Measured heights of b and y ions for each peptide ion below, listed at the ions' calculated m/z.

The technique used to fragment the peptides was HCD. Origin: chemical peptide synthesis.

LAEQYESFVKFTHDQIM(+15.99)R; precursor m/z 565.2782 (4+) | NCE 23
	185.128 | 41 <b2>
	314.171 | 7 <b3>
	442.230 | 4 <b4>
	508.926 | 7 <y12^3+>
	551.940 | 7 <y13^3+>
	563.297 | 2 <y4>
	596.301 | 4 <y9^2+>
	606.294 | 30 <y14^3+>
	645.835 | 2 <y10^2+>
	648.981 | 24 <y15^3+>
	678.324 | 2 <y5>
	691.995 | 100 <y16^3+>
	715.674 | 80 <y17^3+>
	719.369 | 4 <y11^2+>
	762.885 | 9 <y12^2+>
	827.406 | 6 <y13^2+>
	908.938 | 11 <y14^2+>

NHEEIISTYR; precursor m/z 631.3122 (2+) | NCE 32
	175.119 | 11 <y1>
	252.109 | 100 <b2>
	338.182 | 3 <y2>
	381.152 | 26 <b3>
	439.230 | 5 <y3>
	510.194 | 18 <b4>
	526.262 | 31 <y4>
	574.291 | 49 <y9^2+>
	639.346 | 37 <y5>
	736.362 | 4 <b6>
	752.430 | 31 <y6>
	881.473 | 67 <y7>
	1010.515 | 100 <y8>

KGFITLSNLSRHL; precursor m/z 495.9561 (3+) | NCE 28
	132.102 | 17 <y1>
	186.124 | 5 <b2>
	256.651 | 4 <y4^2+>
	269.161 | 12 <y2>
	313.193 | 15 <y5^2+>
	333.192 | 5 <b3>
	370.214 | 19 <y6^2+>
	374.224 | 5 <b7^2+>
	413.730 | 33 <y7^2+>
	425.262 | 11 <y3>
	446.276 | 14 <b4>
	470.272 | 10 <y8^2+>
	487.787 | 3 <b9^2+>
	512.294 | 100 <y4>
	520.796 | 21 <y9^2+>
	547.324 | 29 <b5>
	577.338 | 18 <y10^2+>
	609.354 | 16 <b11^2+>
	625.378 | 33 <y5>
	650.872 | 17 <y11^2+>
	677.883 | 32 <b12^2+>
	679.383 | 82 <y12^2+>
	739.421 | 29 <y6>
	747.440 | 12 <b7>
	826.453 | 37 <y7>
	861.483 | 27 <b8>
	939.537 | 7 <y8>
	1040.585 | 5 <y9>

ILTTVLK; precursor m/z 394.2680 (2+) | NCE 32
	147.113 | 30 <y1>
	227.175 | 24 <b2>
	260.197 | 77 <y2>
	328.223 | 2 <b3>
	359.265 | 28 <y3>
	460.313 | 20 <y4>
	528.339 | 2 <b5>
	561.361 | 100 <y5>
	674.445 | 49 <y6>

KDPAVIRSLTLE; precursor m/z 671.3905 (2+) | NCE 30
	148.060 | 9 <y1>
	244.129 | 49 <b2>
	261.145 | 11 <y2>
	341.182 | 3 <b3>
	362.192 | 3 <y3>
	412.219 | 4 <b4>
	511.287 | 6 <b5>
	541.322 | 11 <b10^2+>
	549.830 | 47 <y10^2+>
	597.864 | 12 <b11^2+>
	718.409 | 6 <y6>
	831.493 | 19 <y7>
	930.562 | 10 <y8>
	1001.599 | 5 <y9>
	1081.636 | 4 <b10>
	1098.652 | 100 <y10>
	1213.679 | 24 <y11>

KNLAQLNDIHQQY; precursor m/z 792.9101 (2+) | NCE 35
	182.081 | 39 <y1>
	243.145 | 39 <b2>
	310.140 | 10 <y2>
	356.229 | 29 <b3>
	427.266 | 20 <b4>
	438.198 | 20 <y3>
	555.325 | 14 <b5>
	574.315 | 22 <b10^2+>
	575.257 | 100 <y4>
	638.344 | 24 <b11^2+>
	668.409 | 14 <b6>
	688.341 | 25 <y5>
	702.373 | 11 <b12^2+>
	803.368 | 8 <y6>
	897.479 | 51 <b8>
	917.411 | 20 <y7>
	1010.563 | 29 <b9>
	1030.495 | 22 <y8>
	1147.622 | 30 <b10>
	1229.591 | 15 <y10>

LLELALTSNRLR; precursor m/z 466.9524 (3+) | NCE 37
	175.119 | 25 <y1>
	227.175 | 22 <b2>
	288.203 | 6 <y2>
	323.193 | 4 <y5^2+>
	356.218 | 9 <b3>
	373.717 | 9 <y6^2+>
	430.259 | 17 <y7^2+>
	444.304 | 1 <y3>
	465.778 | 39 <y8^2+>
	522.320 | 59 <y9^2+>
	558.347 | 2 <y4>
	586.841 | 100 <y10^2+>
	643.383 | 38 <y11^2+>
	645.379 | 6 <y5>
	746.427 | 14 <y6>
	841.503 | 2 <b8>
	859.511 | 7 <y7>
	930.548 | 8 <y8>
	1043.632 | 1 <y9>

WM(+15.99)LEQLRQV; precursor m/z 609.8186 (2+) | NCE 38
	118.086 | 1 <y1>
	246.145 | 3 <y2>
	334.122 | 16 <b2>
	402.246 | 14 <y3>
	447.206 | 2 <b3>
	515.330 | 13 <y4>
	643.389 | 32 <y5>
	772.431 | 44 <y6>
	885.515 | 100 <y7>
	1032.551 | 10 <y8>

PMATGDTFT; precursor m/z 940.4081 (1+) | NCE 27
	229.101 | 28 <b2>
	267.134 | 6 <y2>
	300.138 | 53 <b3>
	401.185 | 41 <b4>
	458.207 | 12 <b5>
	573.234 | 100 <b6>
	641.278 | 27 <y6>
	674.281 | 38 <b7>
	712.315 | 16 <y7>
	821.350 | 41 <b8>

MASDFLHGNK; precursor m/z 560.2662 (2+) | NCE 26
	147.113 | 6 <y1>
	203.085 | 47 <b2>
	261.156 | 4 <y2>
	290.117 | 7 <b3>
	318.177 | 23 <y3>
	358.198 | 2 <y6^2+>
	405.144 | 8 <b4>
	415.711 | 2 <y7^2+>
	455.236 | 23 <y4>
	459.227 | 47 <y8^2+>
	494.746 | 40 <y9^2+>
	552.212 | 4 <b5>
	568.320 | 14 <y5>
	665.296 | 4 <b6>
	715.389 | 21 <y6>
	802.355 | 13 <b7>
	830.416 | 19 <y7>
	859.377 | 3 <b8>
	917.448 | 100 <y8>
	973.420 | 6 <b9>
	988.485 | 44 <y9>

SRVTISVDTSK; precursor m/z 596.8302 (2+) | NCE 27
	147.113 | 30 <y1>
	234.145 | 39 <y2>
	244.140 | 6 <b2>
	322.690 | 1 <b6^2+>
	335.193 | 60 <y3>
	343.209 | 2 <b3>
	372.224 | 2 <b7^2+>
	429.738 | 4 <b8^2+>
	444.257 | 3 <b4>
	450.219 | 17 <y4>
	480.261 | 7 <b9^2+>
	549.288 | 4 <y5>
	553.314 | 1 <y10^2+>
	557.341 | 13 <b5>
	636.320 | 13 <y6>
	644.373 | 14 <b6>
	743.441 | 22 <b7>
	749.404 | 3 <y7>
	850.452 | 7 <y8>
	858.468 | 100 <b8>
	949.520 | 11 <y9>
	959.516 | 32 <b9>
	1046.548 | 32 <b10>

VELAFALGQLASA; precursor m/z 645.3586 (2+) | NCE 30
	177.087 | 100 <y2>
	229.118 | 74 <b2>
	248.124 | 16 <y3>
	342.202 | 49 <b3>
	361.208 | 13 <y4>
	413.239 | 23 <b4>
	489.267 | 7 <y5>
	546.288 | 10 <y6>
	560.308 | 16 <b5>
	631.345 | 34 <b6>
	659.372 | 10 <y7>
	730.409 | 7 <y8>
	744.429 | 34 <b7>
	929.509 | 39 <b9>
	1042.593 | 15 <b10>

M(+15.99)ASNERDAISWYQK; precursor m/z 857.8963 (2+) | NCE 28
	147.113 | 51 <y1>
	219.080 | 15 <b2>
	275.171 | 87 <y2>
	438.235 | 70 <y3>
	546.243 | 24 <b10^2+>
	624.314 | 40 <y4>
	639.283 | 19 <b11^2+>
	711.346 | 74 <y5>
	720.814 | 17 <b12^2+>
	820.325 | 39 <b7>
	891.362 | 21 <b8>
	895.467 | 34 <y7>
	1004.447 | 85 <b9>
	1091.479 | 58 <b10>
	1277.558 | 82 <b11>
	1440.621 | 100 <b12>
	1568.680 | 31 <b13>